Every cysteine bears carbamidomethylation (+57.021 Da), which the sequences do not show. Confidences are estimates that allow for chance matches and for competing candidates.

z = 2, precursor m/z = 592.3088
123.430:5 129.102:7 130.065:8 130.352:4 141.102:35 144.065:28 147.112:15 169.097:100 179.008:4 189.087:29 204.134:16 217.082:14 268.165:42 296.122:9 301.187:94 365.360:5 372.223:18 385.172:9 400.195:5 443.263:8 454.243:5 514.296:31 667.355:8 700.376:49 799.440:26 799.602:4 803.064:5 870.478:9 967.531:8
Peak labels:
ion	m/z
y1	147.112
y2	204.134
y3	301.187
y4	372.223
y5	443.263
y6	514.296
y7	700.376
y8	799.440
y9	870.478
y10	967.531
b2	217.082
b4	385.172
y1-H2O	129.102
b3-H2O	296.122
a2	189.087
int PA-CO	141.102
int PA	169.097
int PAV	268.165
int WAAA	400.195
int PAVW	454.243
Candidates:
1) DTPAVWAAAPGK, 99%
Mass error: -0.2 ppm
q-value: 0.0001
Taxon: Taeniopygia guttata

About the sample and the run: Taxon: Taeniopygia guttata. Sample conditions: run type: fraction series; extract: RIPA buffer protein extract, SDS-PAGE in-gel tryptic digest. The protease here was trypsin. Acquired on Q Exactive with HCD.